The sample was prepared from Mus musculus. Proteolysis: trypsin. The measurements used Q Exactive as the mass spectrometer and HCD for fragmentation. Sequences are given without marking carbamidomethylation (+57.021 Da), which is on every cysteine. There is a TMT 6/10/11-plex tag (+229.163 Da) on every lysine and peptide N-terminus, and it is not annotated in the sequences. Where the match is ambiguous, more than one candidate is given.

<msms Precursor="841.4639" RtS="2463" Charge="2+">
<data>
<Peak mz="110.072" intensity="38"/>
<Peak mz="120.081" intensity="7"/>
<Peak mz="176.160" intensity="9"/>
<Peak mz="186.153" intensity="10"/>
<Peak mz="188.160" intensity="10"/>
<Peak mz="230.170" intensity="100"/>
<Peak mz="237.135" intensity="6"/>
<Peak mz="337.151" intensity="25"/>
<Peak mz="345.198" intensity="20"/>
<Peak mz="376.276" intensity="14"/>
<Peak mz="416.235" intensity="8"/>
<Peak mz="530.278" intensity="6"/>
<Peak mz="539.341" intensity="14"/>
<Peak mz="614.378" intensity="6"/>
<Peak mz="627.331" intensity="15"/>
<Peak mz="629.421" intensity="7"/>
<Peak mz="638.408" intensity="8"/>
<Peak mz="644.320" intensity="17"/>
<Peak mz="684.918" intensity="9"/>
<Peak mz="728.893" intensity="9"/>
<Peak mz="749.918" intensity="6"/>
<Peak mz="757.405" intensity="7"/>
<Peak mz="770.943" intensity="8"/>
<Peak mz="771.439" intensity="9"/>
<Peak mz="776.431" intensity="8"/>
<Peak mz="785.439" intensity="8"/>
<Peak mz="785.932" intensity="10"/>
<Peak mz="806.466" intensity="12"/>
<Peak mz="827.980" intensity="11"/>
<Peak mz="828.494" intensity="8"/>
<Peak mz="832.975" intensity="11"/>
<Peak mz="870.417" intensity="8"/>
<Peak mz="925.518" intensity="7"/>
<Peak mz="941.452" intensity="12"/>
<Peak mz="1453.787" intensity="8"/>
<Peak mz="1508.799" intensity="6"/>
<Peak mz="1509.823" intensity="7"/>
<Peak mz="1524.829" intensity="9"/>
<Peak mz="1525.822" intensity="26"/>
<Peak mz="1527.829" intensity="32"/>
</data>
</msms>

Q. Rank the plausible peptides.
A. DANNLASEVKY
Posterior probability: 0.99

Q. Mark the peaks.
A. y2 = 539.341; y3 = 638.408; y6 = 925.518; b1 = 345.198; b2 = 416.235; b3 = 530.278; b4 = 644.320; b5 = 757.405; intact tag = 230.170

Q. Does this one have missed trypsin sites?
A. 1 skipped, after K10.

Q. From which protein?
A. Nebulin (Neb, A0A571BF58), residues 6581 to 6591 (shared; other genes: 1).

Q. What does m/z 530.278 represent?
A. The ion observed at m/z 530.278 is b3. It represents the first 3 residues (DAN), charge 1+.

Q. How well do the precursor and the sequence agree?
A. The calculated m/z is 841.4617, so the error is +2.6 ppm.